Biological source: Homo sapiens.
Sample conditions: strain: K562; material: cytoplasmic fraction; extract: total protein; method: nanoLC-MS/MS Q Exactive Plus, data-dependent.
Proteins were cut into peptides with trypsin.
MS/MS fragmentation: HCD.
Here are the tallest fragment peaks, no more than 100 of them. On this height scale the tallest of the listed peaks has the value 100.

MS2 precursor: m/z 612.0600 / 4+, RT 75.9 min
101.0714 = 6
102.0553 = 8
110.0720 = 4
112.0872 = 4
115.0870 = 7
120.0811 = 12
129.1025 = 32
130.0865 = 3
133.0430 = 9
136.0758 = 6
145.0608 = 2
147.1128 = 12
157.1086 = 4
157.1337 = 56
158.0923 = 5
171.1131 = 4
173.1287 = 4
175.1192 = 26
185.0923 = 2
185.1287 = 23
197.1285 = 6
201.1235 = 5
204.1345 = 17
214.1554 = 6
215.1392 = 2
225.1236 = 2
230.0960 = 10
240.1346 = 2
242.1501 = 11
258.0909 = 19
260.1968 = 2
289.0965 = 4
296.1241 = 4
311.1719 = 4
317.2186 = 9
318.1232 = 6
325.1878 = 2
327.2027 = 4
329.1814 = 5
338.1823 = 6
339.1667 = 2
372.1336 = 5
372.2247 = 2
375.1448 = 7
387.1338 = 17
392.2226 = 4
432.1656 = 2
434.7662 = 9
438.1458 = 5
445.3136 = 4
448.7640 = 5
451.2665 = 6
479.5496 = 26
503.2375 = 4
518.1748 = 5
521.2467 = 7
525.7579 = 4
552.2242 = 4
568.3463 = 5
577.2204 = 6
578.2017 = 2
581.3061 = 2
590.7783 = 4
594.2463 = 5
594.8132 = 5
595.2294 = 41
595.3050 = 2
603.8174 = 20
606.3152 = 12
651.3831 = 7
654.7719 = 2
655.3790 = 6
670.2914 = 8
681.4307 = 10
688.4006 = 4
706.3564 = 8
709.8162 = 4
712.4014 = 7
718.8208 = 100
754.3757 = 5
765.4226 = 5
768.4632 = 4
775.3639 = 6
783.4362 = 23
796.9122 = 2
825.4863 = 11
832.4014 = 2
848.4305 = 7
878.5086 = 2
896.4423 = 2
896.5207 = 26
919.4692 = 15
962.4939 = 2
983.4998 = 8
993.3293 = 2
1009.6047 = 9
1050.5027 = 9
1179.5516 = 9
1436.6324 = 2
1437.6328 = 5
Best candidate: ALGSPTKQLLPC[Carbamidomethyl]EMAC[Carbamidomethyl]NEKLGK
Conf.: 0.90
PTMs: carbamidomethylation on C12 and carbamidomethylation on C16
Precursor mass error: -4.8 ppm
Share of listed intensity explained: 64%
Backbone bonds with an ion: 17 of 21
Observed mass: 2444.211 Da
Residues whose order the peaks leave open: A1-L2, P5-K7, N17-E18
Annotated peaks:
101.0714 → immonium Q
102.0553 → immonium E
129.1025 → y1-H2O
130.0865 → y1-NH3
133.0430 → immonium C(cam)
145.0608 → int GS
147.1128 → y1
157.1337 → a2
171.1131 → int LG
185.0923 → int SP
185.1287 → b2
204.1345 → y2
214.1554 → a3
230.0960 → int PC[Carbamidomethyl]-CO
242.1501 → b3
258.0909 → int PC[Carbamidomethyl]
311.1719 → b4-H2O
317.2186 → y3
327.2027 → int PTK
329.1814 → b4
387.1338 → int PC[Carbamidomethyl]E
392.2226 → b8++
445.3136 → y4
448.7640 → b9++
479.5496 → y12+++
518.1748 → int PC[Carbamidomethyl]EM
525.7579 → y9++
568.3463 → int PTKQL
655.3790 → b7
670.2914 → y11++
681.4307 → int PTKQLL
688.4006 → y6
706.3564 → y18+++
709.8162 → y12-H2O++
718.8208 → y12++
754.3757 → y20+++
765.4226 → b8-H2O
775.3639 → y13++
783.4362 → b8
848.4305 → y7
878.5086 → b9-H2O
896.5207 → b9
919.4692 → y8
1009.6047 → b10
1050.5027 → y9
1179.5516 → y10
1436.6324 → y12